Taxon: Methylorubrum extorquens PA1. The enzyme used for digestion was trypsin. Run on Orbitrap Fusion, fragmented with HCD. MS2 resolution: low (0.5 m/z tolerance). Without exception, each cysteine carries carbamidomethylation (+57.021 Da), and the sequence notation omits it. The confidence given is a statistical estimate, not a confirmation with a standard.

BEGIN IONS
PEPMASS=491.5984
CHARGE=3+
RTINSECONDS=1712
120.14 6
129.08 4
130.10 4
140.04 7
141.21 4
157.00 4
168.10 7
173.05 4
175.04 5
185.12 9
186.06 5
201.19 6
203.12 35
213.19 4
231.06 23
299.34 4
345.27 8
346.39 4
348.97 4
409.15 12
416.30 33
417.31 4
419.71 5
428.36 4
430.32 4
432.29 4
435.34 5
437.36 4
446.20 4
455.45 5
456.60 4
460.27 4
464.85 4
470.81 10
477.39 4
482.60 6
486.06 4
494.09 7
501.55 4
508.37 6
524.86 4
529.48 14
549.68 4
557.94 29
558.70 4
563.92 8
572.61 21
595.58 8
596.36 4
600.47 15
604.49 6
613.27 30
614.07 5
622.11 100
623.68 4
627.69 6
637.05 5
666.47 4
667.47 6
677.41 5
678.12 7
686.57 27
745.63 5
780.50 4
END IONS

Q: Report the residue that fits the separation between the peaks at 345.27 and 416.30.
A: The separation is 71.03, consistent with alanine (A) at residue mass 71.04.

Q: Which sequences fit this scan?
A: TEQQRTEALAARV
Confidence: 0.99
Other contenders: none found

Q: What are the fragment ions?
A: 203.12 a2, 231.06 b2, 345.27 y3, 409.15 y11-18(3+), 416.30 y4, 417.31 y4 isotope, 529.48 y5 or b9(2+), 557.94 y10(2+), 600.47 y6 or b11(2+), 613.27 y11-18(2+) or y11-17(2+), 622.11 y11(2+), 686.57 y12(2+)

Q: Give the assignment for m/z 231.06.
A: m/z 231.06 is labelled b2, which refers to the first 2 residues (TE), charge 1+.

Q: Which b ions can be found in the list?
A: b2.